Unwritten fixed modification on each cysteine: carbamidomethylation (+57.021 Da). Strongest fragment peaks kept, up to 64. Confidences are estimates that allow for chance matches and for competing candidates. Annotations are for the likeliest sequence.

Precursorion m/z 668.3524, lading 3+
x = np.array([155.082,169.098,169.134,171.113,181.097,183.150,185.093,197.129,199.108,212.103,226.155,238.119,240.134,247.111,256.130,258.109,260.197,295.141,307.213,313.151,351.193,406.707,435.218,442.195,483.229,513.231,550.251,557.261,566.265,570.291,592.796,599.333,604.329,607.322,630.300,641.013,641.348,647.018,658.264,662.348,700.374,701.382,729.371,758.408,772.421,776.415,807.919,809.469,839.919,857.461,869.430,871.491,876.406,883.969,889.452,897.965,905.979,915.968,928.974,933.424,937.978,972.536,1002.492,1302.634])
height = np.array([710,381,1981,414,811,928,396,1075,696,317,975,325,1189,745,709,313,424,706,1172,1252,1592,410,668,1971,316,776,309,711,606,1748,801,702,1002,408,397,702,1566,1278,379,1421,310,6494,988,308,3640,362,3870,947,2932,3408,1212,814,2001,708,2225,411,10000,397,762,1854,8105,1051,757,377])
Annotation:
| m/z | ion |
|---|---|
| 247.11 | y2 +PM |
| 550.25 | y4 +M[Oxidation]R |
| 776.42 | y6 +LL |
| 839.92 | y14++ |
| 889.45 | y15++ +V |
| 937.98 | y16++ +P |
| 226.16 | b2 +KP |
| 599.33 | y5-CH4SO |
| 809.47 | y7-CH4SO |
| 807.92 | y14-CH4SO++ |
| 905.98 | y16-CH4SO++ |
| 928.97 | y16-H2O++ |
| 307.21 | b3-H2O |
| 647.02 | parent-CH4SO+++ |
| 662.35 | parent-H2O+++ |
Candidates, best first:
  KPVSQMRMATPLLM[Oxidation]RPM (weak)
  KPVSQMRM[Oxidation]ATPLLMRPM (very weak)
  KPVSQM[Oxidation]RMATPLLMRPM (very weak)
Too few site-determining ions to place the modification firmly.
From protein: H-2 class II histocompatibility antigen gamma chain (Cd74, P04441) | Residues: 85-101

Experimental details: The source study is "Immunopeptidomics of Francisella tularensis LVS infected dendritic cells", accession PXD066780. Sample preparation did not include digestion with a protease. For these measurements the instrument was Q Exactive.